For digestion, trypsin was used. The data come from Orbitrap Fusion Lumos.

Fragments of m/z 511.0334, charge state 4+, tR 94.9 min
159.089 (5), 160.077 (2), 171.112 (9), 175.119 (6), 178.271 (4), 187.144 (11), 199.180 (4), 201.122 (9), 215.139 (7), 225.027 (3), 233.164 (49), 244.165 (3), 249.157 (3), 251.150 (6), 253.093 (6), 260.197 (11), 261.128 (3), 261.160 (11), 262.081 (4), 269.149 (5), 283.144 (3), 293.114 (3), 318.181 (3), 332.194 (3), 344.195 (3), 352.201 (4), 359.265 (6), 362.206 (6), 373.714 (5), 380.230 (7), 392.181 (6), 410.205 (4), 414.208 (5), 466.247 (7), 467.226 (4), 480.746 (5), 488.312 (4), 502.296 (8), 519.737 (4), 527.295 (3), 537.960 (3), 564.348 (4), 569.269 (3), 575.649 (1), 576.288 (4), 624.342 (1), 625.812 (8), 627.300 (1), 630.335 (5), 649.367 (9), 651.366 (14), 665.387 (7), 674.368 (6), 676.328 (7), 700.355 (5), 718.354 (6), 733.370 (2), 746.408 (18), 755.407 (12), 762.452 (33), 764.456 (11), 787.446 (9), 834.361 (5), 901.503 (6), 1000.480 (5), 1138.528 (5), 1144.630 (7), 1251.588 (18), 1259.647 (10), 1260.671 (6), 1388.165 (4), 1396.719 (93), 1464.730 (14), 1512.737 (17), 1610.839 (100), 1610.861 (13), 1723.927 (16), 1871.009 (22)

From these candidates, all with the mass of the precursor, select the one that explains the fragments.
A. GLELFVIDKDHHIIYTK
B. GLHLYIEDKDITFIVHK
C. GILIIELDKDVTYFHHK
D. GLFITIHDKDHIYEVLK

Choice D, GLFITIHDKDHIYEVLK. Matched fragment ions of the b and y series: 3 for A, 4 for B, 4 for C and 18 for D.

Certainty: very strong
Fragment assignments:
260.197 y2
359.265 y3
488.312 y4
651.366 y5
764.456 y6
901.503 y7
1144.630 y9
1259.647 y10
630.335 y10++
1396.719 y11
466.247 y11+++
755.407 y12++
1610.861 y13
1723.927 y14
1871.009 y15
624.342 y15+++
171.112 b2
318.181 b3
746.408 y12-H2O++
344.195 FIT-H2O internal
352.201 TIH internal
362.206 FIT internal
392.181 YEV internal
467.226 TIHD internal